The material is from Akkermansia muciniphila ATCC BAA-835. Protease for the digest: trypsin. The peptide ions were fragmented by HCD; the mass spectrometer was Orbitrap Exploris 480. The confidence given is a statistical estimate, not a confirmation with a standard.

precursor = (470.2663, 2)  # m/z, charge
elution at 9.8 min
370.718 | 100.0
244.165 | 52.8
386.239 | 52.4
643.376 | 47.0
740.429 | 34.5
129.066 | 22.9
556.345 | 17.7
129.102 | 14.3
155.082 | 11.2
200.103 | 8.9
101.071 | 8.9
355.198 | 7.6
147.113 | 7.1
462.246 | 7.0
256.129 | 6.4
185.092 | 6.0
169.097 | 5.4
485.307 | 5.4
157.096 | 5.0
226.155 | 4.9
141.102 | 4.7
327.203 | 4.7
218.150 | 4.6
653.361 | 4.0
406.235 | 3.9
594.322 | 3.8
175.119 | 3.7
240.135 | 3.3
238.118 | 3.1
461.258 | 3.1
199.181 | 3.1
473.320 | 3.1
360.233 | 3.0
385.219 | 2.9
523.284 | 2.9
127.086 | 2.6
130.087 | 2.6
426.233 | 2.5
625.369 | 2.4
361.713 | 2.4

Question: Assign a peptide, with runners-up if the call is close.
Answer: GAAPSAVPAAK
Assignment confidence: secure, 99%

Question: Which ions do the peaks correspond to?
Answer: y1 (147.113); y2 (218.150); y4 (386.239); y5 (485.307); y6 (556.345); y7 (643.376); y8 (740.429); y8^2 (370.718); y9^2 (406.235); b2 (129.066); b3 (200.103); y1-H2O (129.102); y1-NH3 (130.087); y7-H2O (625.369); y8-H2O^2 (361.713); a2 (101.071); precursor-H2O^2 (461.258); int. AP-CO (141.102); int. PS-CO (157.096); int. AP (169.097); int. PS (185.092); int. APS-H2O (238.118); int. AAP (240.135); int. APS (256.129); int. PSAV (355.198); int. PSAVPA (523.284)

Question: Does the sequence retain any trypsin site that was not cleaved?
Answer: No site was missed.

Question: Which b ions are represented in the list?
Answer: b2 and b3.

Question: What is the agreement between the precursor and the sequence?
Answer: Since the calculated m/z is 470.2665, the error works out to -0.5 ppm.